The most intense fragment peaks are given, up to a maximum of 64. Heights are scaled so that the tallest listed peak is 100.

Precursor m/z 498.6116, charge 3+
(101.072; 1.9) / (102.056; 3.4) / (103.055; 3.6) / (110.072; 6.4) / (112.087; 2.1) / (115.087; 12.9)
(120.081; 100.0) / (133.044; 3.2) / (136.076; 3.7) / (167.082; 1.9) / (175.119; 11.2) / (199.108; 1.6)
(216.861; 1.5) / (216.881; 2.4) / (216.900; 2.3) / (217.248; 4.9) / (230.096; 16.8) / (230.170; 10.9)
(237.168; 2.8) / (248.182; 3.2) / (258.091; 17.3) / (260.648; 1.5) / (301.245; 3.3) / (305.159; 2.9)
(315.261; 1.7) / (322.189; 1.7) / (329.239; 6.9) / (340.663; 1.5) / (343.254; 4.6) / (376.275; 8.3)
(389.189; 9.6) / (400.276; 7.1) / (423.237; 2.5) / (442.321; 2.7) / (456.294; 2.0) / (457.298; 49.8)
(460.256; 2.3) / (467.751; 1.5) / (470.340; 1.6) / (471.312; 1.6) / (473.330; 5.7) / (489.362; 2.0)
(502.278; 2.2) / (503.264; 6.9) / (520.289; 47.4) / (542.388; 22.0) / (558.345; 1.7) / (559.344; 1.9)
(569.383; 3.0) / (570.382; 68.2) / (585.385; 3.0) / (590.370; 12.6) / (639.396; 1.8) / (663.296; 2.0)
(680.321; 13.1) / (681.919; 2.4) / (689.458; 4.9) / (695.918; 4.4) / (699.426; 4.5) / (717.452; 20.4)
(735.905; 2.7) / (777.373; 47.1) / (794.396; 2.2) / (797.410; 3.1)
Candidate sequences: {"[+229.1629]-VAGIFPC[+57.0215]PTFR": "secure"}
Mods: a TMT 6/10/11-plex tag on the N-terminus and carbamidomethylation on C7
Molecular formula: C67[13C]4H109N16[15N]O16S
Share of listed intensity explained: 79%
Backbone bonds with an ion: 10 of 10
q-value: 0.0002
Protein: CLPTM1 regulator of GABA type A receptor forward trafficking (Clptm1, A0ABK0M049)
Protein's organism: Rattus norvegicus
Precursor neutral mass: 1492.813 Da
Marked peaks: 120.081 immonium F, 570.382 b4, 457.298 b3, 520.289 y4, 777.373 y6, 542.388 a4, 717.452 b5, 258.091 PC[+57.0215] internal, 230.096 PC[+57.0215]-CO internal, 680.321 y5, 175.119 y1, 230.170 cleaved tag, 389.189 y6²⁺, 400.276 b2, 329.239 b1, 503.264 y4-NH3, 689.458 a5, 301.245 a1, 133.044 immonium C(cam), 305.159 y2-NH3, 423.237 y3, 502.278 y4-H2O, 112.087 immonium R-NH3, 663.296 y5-NH3, 322.189 y2, 199.108 PT internal, 260.648 y4²⁺, 340.663 y5²⁺

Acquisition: The analysed material came from Rattus norvegicus. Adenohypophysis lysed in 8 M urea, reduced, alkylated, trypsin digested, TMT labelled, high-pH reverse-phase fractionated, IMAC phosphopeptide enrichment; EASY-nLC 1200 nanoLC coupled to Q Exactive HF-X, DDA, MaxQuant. Sample details: material: adenohypophysis; multiplexed conditions: negative control and GnRH (gonadorelin) treated. Enzyme: trypsin. Fragmentation was carried out by HCD.